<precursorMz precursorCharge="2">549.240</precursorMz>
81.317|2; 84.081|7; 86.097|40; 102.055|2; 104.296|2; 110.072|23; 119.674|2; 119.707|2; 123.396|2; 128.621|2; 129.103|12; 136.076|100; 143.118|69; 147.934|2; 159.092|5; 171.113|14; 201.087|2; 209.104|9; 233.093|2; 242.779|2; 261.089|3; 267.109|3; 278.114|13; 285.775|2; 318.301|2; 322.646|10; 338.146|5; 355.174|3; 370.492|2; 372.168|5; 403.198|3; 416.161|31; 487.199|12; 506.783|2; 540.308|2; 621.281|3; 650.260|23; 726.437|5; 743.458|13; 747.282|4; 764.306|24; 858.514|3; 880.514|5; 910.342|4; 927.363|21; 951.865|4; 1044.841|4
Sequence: GLYNYAHEM
Assignment confidence: 99%
Calculated mass: 1096.4648 Da; Matched intensity: 79%; Species: Homo sapiens; Precursor neutral mass: 1096.465 Da; Residues whose order the peaks leave open: G1-L2, H7-M9
Annotation:
86.097	immonium L/I
102.055	immonium E
110.072	immonium H
136.076	immonium Y
143.118	a2
171.113	b2
209.104	internal AH
261.089	y2-H2O
267.109	internal HE
278.114	internal YN
338.146	internal AHE
372.168	internal YAH
416.161	y3
487.199	y4
650.260	y5
747.282	y6-NH3
764.306	y6
910.342	y7-NH3
927.363	y7

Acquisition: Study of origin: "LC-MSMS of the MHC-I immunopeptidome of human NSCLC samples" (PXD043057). Origin (species): Homo sapiens. The sample: material: lung tumor tissue; clinical group: non-small cell lung carcinoma; extract: MHC class I immunoprecipitation (W6/32), eluted peptides. Enzyme field: none; sample not digested. The peptides were measured on orbitrap.